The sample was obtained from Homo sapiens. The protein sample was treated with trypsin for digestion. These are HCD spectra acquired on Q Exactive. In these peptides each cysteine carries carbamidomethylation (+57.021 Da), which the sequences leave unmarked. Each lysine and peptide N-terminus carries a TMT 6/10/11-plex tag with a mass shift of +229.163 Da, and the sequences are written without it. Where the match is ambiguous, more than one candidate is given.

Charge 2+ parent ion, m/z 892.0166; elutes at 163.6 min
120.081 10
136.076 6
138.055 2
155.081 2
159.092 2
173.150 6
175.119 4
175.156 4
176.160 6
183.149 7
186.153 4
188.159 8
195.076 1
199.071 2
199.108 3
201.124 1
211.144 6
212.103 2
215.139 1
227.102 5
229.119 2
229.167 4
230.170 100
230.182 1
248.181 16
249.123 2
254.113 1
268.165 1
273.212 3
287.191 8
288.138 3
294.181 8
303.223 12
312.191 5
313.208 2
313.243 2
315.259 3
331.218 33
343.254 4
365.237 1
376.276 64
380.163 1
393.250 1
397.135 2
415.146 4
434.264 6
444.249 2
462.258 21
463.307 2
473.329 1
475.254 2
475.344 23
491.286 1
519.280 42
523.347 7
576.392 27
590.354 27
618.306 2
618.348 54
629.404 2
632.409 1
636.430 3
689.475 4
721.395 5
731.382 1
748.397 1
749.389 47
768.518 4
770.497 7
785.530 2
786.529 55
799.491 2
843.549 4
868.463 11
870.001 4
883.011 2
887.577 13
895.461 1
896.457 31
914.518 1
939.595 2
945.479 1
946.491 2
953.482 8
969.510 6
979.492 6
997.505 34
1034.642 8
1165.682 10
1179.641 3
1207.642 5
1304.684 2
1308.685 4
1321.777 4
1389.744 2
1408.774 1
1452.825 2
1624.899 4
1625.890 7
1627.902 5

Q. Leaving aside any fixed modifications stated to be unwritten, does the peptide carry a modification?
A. No modifications to list.

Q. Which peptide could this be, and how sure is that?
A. TMGVMFTPLTVK, 99%

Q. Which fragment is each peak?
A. {"230.170": "cleaved tag", "376.276": "y1", "786.529": "y5", "618.348": "b4", "749.389": "b5", "519.280": "b3", "997.505": "b7", "331.218": "b1", "896.457": "b6", "590.354": "a4", "576.392": "y3", "475.344": "y2", "462.258": "b2", "887.577": "y6", "303.223": "a1", "868.463": "a6", "1165.682": "y8", "120.081": "imm(F)", "1034.642": "y7", "294.181": "TPL-H2O internal", "183.149": "PL-CO internal", "434.264": "a2", "979.492": "b7-H2O", "211.144": "PL internal", "969.510": "a7", "312.191": "TPL internal", "721.395": "a5", "1207.642": "b9", "1308.685": "b10", "1321.777": "y10", "689.475": "y4", "768.518": "y5-H2O", "199.108": "TP internal", "1179.641": "a9", "288.138": "MGV internal", "1452.825": "y11", "249.123": "FT internal", "883.011": "parent-H2O 2+", "1389.744": "b11-H2O", "444.249": "b2-H2O", "491.286": "a3", "215.139": "LT internal", "380.163": "MFT internal", "731.382": "b5-H2O", "201.124": "TV internal"}